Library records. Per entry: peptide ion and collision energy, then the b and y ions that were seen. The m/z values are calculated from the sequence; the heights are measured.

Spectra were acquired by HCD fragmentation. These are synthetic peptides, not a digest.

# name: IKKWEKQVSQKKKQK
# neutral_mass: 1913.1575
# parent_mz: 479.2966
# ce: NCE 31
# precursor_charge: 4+
m/z          Intensity    ion
--------------------------------------
147.113      6            y1
242.186      7            b2
266.184      2            y4²⁺
275.171      4            y2
330.232      2            y5²⁺
367.896      1            y9³⁺
370.281      2            b3
403.266      8            y3
407.253      9            b6²⁺
410.594      4            y10³⁺
437.777      8            y7²⁺
461.942      1            b11³⁺
471.282      9            b7²⁺
487.311      16           y8²⁺
504.640      2            b12³⁺
515.635      11           y12³⁺
520.816      3            b8²⁺
531.361      8            y4
551.341      16           y9²⁺
556.361      2            b4
558.333      83           y13³⁺
564.332      1            b9²⁺
590.025      9            b14³⁺
601.032      100          y14³⁺
615.388      8            y10²⁺
628.362      2            b10²⁺
659.456      5            y5
679.909      5            y11²⁺
685.403      2            b5
692.409      1            b11²⁺
772.949      28           y12²⁺
787.515      2            y6
813.498      2            b6
820.504      2            b13²⁺
836.996      9            y13²⁺
874.547      4            y7
973.615      1            y8

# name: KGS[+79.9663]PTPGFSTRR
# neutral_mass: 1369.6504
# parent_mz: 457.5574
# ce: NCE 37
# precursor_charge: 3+
m/z          Intensity    ion
--------------------------------------
175.119      43           y1
186.124      24           b2
362.198      4            y6²⁺
410.725      100          y7²⁺
461.249      14           y8²⁺
509.775      38           y9²⁺
519.300      4            y4
723.390      6            y6
820.442      24           y7
921.490      6            y8

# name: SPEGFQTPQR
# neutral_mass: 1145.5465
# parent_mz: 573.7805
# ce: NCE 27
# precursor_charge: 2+
m/z          Intensity    ion
--------------------------------------
175.119      9            y1
185.092      39           b2
303.178      3            y2
314.135      31           b3
371.156      14           b4
388.706      2            y6²⁺
400.230      53           y3
481.738      8            y8²⁺
501.278      43           y4
518.225      16           b5
530.265      100          y9²⁺
629.337      47           y5
646.283      11           b6
747.331      11           b7
776.405      26           y6
833.426      81           y7
962.469      51           y8
972.442      3            b9
1059.522     1            y9

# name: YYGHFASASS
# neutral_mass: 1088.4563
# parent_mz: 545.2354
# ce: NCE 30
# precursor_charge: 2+
m/z          Intensity    ion
--------------------------------------
106.050      70           y1
193.082      100          y2
264.119      5            y3
327.134      8            b2
413.680      4            b7²⁺
449.198      3            b8²⁺
492.714      7            b9²⁺
521.214      18           b4
668.283      21           b5
739.320      27           b6
763.337      17           y8
826.352      35           b7
897.389      55           b8
926.400      7            y9
984.421      14           b9

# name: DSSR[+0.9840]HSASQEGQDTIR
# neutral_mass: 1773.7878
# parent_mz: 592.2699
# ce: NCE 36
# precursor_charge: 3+
m/z          Intensity    ion
--------------------------------------
175.119      27           y1
203.066      13           b2
288.203      10           y2
371.659      2            b7²⁺
389.251      45           y3
415.175      4            b8²⁺
479.205      1            b9²⁺
504.278      53           y4
584.242      4            b5
632.336      23           y5
664.813      4            y12²⁺
689.358      100          y6
742.311      10           b7
818.400      48           y7
829.344      8            b8
946.459      6            y8
957.402      3            b9
1033.491     4            y9
1086.445     1            b10
1104.528     2            y10
1191.560     4            y11

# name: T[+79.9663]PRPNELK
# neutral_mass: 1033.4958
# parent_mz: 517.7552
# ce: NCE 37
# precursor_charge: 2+
m/z          Intensity    ion
--------------------------------------
147.113      65           y1
260.197      55           y2
389.239      2            y3
427.248      100          y7²⁺
435.175      1            b3
600.335      17           y5
756.436      4            y6
775.313      5            b6
853.489      7            y7
888.398      3            b7

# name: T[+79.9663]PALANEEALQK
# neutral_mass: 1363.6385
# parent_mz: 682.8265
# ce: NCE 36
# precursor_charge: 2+
m/z          Intensity    ion
--------------------------------------
147.113      48           y1
275.171      40           y2
279.074      26           b2
350.111      13           b3
388.255      42           y3
459.293      51           y4
588.335      38           y5
592.320      12           y11²⁺
717.378      21           y6
831.421      42           y7
902.458      92           y8
1015.542     100          y9
1086.579     32           y10
1183.632     19           y11

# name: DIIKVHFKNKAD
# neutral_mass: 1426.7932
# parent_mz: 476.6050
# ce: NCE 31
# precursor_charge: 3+
m/z          Intensity    ion
--------------------------------------
134.045      6            y1
205.082      4            y2
229.118      20           b2
333.177      5            y3
342.202      2            b3
353.716      3            b6²⁺
361.695      8            y6²⁺
430.225      12           y7²⁺
447.220      6            y4
479.759      20           y8²⁺
543.806      42           y9²⁺
569.366      2            b5
575.315      12           y5
600.348      100          y10²⁺
612.367      4            b10²⁺
647.885      3            b11²⁺
656.890      3            y11²⁺
706.425      6            b6
722.383      10           y6
859.442      11           y7
958.510      7            y8